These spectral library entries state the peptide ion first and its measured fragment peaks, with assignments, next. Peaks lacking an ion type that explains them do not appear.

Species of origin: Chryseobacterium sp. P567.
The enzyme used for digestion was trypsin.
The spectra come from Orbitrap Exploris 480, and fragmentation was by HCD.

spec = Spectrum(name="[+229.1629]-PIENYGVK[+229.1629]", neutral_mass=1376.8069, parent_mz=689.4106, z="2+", data=[(230.17,999,"intact tag"),(376.28,362,"y1+"),(412.31,209,"a2+"),(440.31,216,"b2+"),(475.34,88,"y2+"),(532.37,285,"y3+"),(541.35,66,"a3+"),(569.35,288,"b3+"),(655.40,47,"a4+"),(680.40,76,"p-H2O++"),(680.90,197,"p-NH3++"),(683.39,246,"b4+"),(695.43,220,"y4+"),(809.47,292,"y5+"),(818.46,107,"a5+"),(846.45,153,"b5+"),(903.48,194,"b6+"),(920.50,44,"y6-H2O+"),(938.51,307,"y6+"),(974.55,73,"a7+"),(1002.54,215,"b7+"),(1051.60,110,"y7+")])
Reliability: high, 99%